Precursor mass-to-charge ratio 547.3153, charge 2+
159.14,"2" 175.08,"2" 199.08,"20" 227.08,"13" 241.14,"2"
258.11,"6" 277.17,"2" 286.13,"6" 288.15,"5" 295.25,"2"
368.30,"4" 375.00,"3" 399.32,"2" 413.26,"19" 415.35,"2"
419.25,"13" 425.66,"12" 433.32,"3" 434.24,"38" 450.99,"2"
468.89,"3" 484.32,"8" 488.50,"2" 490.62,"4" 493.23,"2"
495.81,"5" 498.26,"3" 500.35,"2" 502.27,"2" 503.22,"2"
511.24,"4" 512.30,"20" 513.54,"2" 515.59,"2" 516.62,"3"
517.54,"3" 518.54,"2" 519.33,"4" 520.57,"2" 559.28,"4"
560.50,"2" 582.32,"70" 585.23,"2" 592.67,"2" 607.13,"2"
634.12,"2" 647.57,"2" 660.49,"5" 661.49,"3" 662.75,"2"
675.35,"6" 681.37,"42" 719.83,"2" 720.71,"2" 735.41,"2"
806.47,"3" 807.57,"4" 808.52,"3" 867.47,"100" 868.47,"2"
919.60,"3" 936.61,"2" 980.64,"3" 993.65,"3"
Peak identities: y1 at 175.08, y2 at 288.15, y3 at 419.25, y4 at 582.32, y5 at 681.37, y6 at 867.47, y6(2+) at 434.24, y7 at 980.64, b2 at 227.08, b3 at 413.26, b4 at 512.30, b5 at 675.35, b6 at 806.47, b7 at 919.60, a2 at 199.08, a4 at 484.32, W immonium at 159.14, y6 M+1 at 868.47
Matches:
1. LLWVYMIR (0.99)
Chemical formula: C54H84N12O10S | Explained intensity: 73% | Backbone bonds with an ion: 7 of 7 | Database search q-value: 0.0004 | Order not fixed by the main ion series: none

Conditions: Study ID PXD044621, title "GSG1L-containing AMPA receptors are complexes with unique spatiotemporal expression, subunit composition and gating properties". Species of origin: Rattus norvegicus. Affinity purification from solubilized rat brain membranes; SDS-PAGE, silver stain, lanes cut in two, in-gel trypsin digestion; nano-LC C18 reversed phase, Orbitrap Elite, positive ESI, CID top-10 data-dependent acquisition. Sample details: material: brain membranes; extract: affinity purified protein complexes, in-gel tryptic digest. Proteins were digested with trypsin. The measurements were made on LTQ Orbitrap Elite. Fragments were measured at unit resolution, so match them within 0.5 m/z.